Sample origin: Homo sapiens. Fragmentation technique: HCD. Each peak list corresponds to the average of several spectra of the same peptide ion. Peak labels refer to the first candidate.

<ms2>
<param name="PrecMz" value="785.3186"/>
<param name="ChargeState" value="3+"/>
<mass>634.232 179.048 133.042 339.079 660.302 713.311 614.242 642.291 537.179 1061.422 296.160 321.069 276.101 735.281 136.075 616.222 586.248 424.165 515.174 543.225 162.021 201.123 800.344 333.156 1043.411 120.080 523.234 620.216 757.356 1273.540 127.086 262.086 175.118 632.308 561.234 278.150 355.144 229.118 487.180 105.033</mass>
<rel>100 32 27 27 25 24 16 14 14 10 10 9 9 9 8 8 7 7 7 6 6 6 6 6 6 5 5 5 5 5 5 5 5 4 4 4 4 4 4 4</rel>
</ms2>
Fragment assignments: 133.042 = C(cam) immonium, 179.048 = y1, 201.123 = a2, 229.118 = b2, 262.086 = int TC[Carbamidomethyl], 278.150 = int TPP-H2O, 296.160 = int TPP, 321.069 = y2-H2O, 339.079 = y2, 355.144 = int PPC[Carbamidomethyl], 515.174 = int PPC[Carbamidomethyl]C[Carbamidomethyl], 537.179 = y4, 614.242 = int PPC[Carbamidomethyl]C[Carbamidomethyl]V, 616.222 = y5-H2O, 632.308 = a6, 634.232 = y5, 642.291 = b6-H2O, 660.302 = b6, 713.311 = int PPC[Carbamidomethyl]C[Carbamidomethyl]VV, 735.281 = y6, 757.356 = b7, 1273.540 = b11
Candidates, best first:
1. VEGTC[Carbamidomethyl]LPPC[Carbamidomethyl]C[Carbamidomethyl]VVSC[Carbamidomethyl]TPPTC[Carbamidomethyl]C[Carbamidomethyl] 90%
Modifications: carbamidomethylation on C5, carbamidomethylation on C9, carbamidomethylation on C10, carbamidomethylation on C14, carbamidomethylation on C19 and carbamidomethylation on C20; Calculated mass: 2352.9339 Da; Matched intensity: 77%; Backbone bonds with an ion: 9 of 19; Source protein: Keratin-associated protein 1-3 (KRTAP1-3, Q8IUG1); Location: 115-134